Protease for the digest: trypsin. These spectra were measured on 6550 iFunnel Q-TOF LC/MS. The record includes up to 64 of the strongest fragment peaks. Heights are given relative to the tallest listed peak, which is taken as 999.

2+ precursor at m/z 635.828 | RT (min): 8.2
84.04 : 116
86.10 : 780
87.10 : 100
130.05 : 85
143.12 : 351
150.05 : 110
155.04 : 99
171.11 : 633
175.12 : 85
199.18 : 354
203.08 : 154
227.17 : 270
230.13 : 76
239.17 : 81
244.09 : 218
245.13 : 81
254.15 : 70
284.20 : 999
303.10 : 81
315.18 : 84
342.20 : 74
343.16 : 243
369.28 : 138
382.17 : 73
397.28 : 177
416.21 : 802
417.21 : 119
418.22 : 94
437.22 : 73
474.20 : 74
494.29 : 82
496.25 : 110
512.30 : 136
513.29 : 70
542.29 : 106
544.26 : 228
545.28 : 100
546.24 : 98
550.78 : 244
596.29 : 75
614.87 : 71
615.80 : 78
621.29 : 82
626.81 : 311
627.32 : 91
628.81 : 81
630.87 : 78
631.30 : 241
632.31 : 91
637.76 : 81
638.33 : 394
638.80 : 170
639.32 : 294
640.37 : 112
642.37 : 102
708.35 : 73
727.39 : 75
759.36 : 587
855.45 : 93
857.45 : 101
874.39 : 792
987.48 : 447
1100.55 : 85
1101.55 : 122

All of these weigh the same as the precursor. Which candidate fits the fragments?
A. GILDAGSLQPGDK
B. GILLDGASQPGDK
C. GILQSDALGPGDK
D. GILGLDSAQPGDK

B fits best. b and y ions matched in the spectrum: 8 for A, 14 for B, 7 for C and 8 for D.

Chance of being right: 99%
Assigned peaks: 416.21 y4; 631.30 y6; 759.36 y8; 874.39 y9; 987.48 y10; 1100.55 y11; 550.78 y11^2; 171.11 b2; 284.20 b3; 397.28 b4; 512.30 b5; 640.37 b7; 727.39 b8; 855.45 b9; 343.16 y7-17^2; 494.29 b5-18; 143.12 a2; 369.28 a4; 627.32 parent-17^2; 199.18 int(IL-28); 227.17 int(IL); 244.09 int(DGA); 342.20 int(LLD); 84.04 imm. Q-17; 86.10 imm. L/I; 87.10 imm. L/I M+1